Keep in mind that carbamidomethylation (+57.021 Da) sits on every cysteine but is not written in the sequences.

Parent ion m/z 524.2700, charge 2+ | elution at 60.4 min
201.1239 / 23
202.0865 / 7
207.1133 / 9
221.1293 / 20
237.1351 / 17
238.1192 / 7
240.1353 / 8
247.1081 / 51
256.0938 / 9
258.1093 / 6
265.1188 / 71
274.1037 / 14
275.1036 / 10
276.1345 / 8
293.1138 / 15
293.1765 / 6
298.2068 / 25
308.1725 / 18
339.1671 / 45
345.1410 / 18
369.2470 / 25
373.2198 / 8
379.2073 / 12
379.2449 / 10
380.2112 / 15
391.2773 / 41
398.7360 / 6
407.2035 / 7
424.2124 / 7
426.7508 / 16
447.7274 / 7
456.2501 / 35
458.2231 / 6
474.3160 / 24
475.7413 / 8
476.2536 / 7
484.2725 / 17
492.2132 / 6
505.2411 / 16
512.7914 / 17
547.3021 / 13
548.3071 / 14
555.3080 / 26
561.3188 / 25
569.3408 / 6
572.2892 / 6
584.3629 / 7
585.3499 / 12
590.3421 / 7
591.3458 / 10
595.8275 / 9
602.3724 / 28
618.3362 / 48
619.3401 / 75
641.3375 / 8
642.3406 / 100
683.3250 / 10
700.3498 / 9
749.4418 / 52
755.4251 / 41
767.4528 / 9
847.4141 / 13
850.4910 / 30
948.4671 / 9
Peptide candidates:
* EYLSADAFK[Label:2H(4)]: 99%
Chemical formula: C48H66[2H]4N10O16 | Calculated monoisotopic mass: 1046.5222 Da | Precursor error: +3.1 ppm | Matched intensity: 30% | Protein: Endoplasmic reticulum aminopeptidase 1 (ERAP1, Q9NZ08) | Residues: 450-458 | Taxon: Homo sapiens | Precursor neutral mass: 1046.525 Da | Order not fixed by the main ion series: E1-Y2, F8-K9
Fragment matches: 256.0938 int SAD-18; 258.1093 int ADA; 265.1188 a2; 274.1037 int SAD; 275.1036 b2-18; 293.1138 b2; 298.2068 y2; 345.1410 int SADA; 369.2470 y3; 484.2725 y4; 555.3080 y5; 642.3406 y6; 755.4251 y7

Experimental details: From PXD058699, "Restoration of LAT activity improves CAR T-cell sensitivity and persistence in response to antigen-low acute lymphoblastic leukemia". Sample origin: Homo sapiens. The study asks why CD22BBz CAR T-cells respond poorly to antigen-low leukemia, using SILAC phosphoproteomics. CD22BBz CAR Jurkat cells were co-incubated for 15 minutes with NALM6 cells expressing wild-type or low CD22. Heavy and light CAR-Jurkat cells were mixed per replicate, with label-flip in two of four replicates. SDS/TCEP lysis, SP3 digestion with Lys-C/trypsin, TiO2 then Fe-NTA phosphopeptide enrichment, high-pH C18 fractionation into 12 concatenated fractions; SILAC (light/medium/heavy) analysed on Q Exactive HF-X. Sample conditions: strain: Jurkat (CD22BBz CAR clone) co-incubated with NALM6; material: cells; time: 15 min co-incubation; extract: phosphopeptides (TiO2 and Fe-NTA enrichment); fraction: high pH fraction 11. Enzyme used for proteolysis: trypsin. These are HCD spectra acquired on Q Exactive HF-X.